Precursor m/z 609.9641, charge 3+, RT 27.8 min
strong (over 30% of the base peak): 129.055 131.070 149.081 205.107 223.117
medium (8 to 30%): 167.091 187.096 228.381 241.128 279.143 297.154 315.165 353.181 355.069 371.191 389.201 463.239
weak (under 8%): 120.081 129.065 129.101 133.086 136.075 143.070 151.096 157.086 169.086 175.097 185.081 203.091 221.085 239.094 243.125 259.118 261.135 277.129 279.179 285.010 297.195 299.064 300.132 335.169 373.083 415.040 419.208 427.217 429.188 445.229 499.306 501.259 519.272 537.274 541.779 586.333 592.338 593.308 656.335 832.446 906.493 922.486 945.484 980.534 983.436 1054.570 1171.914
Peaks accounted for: 499.31 y4; 586.33 y5 +S; 945.48 y9; 541.78 y10(2+) +H; 656.34 y12(2+) +TQ; 129.07 b2 +AG
Likeliest peptide: AGAGM(+15.99)ITQHSSNASPINR - 90%
Molecular formula: C73H122N26O27S
Mass error: +0.6 ppm
Protein: SAFB-like transcription modulator (SLTM, Q9NWH9)
Position in protein: 989-1006
Precursor neutral mass: 1826.870 Da

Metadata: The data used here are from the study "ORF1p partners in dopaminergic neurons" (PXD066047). The study covers Homo sapiens and Mus musculus. The sample: material: differentiated dopaminergic neurons. The digestion used trypsin. Spectra from Orbitrap Exploris 480, fragmentation method HCD.